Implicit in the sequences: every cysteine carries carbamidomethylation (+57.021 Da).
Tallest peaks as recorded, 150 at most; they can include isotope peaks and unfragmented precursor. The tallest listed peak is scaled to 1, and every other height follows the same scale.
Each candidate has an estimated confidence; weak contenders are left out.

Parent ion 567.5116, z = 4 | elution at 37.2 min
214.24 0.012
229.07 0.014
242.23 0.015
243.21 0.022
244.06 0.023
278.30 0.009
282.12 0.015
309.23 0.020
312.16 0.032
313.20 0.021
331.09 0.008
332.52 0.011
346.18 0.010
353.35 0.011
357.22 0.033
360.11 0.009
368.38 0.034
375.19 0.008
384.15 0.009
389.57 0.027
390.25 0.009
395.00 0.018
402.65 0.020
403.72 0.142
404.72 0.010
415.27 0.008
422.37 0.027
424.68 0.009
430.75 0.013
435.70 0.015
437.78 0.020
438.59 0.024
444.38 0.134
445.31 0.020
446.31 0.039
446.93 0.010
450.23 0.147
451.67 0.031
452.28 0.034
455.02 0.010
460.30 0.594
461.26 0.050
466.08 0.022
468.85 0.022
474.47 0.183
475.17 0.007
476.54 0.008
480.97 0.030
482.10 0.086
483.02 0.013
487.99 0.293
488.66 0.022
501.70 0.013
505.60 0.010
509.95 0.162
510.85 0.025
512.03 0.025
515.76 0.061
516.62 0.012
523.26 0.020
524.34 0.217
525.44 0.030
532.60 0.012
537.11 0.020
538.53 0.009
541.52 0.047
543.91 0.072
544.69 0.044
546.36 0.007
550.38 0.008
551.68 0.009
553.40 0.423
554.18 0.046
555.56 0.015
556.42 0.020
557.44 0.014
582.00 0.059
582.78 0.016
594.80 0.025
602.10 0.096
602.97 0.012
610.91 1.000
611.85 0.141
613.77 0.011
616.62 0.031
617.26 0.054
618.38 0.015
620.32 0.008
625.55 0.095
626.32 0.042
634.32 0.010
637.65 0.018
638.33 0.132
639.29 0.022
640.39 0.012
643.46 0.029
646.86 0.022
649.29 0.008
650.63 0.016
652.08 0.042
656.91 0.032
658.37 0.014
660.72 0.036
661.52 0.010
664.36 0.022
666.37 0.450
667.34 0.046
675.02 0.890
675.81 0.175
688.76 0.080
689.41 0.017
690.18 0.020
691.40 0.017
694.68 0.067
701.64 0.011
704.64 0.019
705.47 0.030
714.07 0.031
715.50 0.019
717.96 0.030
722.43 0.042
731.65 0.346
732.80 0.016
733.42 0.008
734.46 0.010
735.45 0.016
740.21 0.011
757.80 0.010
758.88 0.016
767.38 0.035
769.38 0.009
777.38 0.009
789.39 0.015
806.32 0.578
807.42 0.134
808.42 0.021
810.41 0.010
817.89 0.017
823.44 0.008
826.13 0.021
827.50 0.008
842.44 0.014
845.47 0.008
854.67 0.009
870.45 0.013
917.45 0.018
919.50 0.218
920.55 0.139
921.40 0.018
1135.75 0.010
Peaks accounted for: 312.16 = y2 +HR | 617.26 = y5 +PAH | 474.47 = y8++ +SQD | 509.95 = y9++ +A | 553.40 = y10++ +S | 610.91 = y11++ +D | 675.02 = y12++ +Q | 450.23 = y12+++ | 731.65 = y13++ +L | 487.99 = y13+++ | 638.33 = b6 | 806.32 = b8 +PA | 403.72 = b8++ | 919.50 = b9 +L | 460.30 = b9++ | 524.34 = b10++ +Q | 582.00 = b11++ +D | 625.55 = b12++ +S | 826.13 = b16++ | 602.10 = y11-H2O++ | 444.38 = y12-H2O+++ | 482.10 = y13-H2O+++ | 618.38 = y5 M+1 | 639.29 = b6 M+1 | 807.42 = b8 M+1 | 920.55 = b9 M+1
Sequences that fit:
#1 DAAHQDPALQDSASQDPAHHR [0.99]
Modifications: none | Chemical formula: C92H139N33O35 | Mass error: +2.7 ppm | Bond coverage: 9 of 20 | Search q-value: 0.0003 | Protein match: TBC1 domain family member 10A (TBC1D10A, A0A8C0TG64) | Protein's organism: Canis lupus

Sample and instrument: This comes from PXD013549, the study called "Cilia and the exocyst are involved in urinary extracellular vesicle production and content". The sample was obtained from Canis lupus familiaris. Conditions of this sample: strain: MDCK; material: extracellular vesicles from conditioned medium; medium: MEM with 5% exosome-depleted FBS; extract: ultracentrifugation pellet, tryptic digest. The proteins were cleaved with trypsin. MS used: LTQ Orbitrap Elite. Fragment m/z values are accurate only to about 0.5.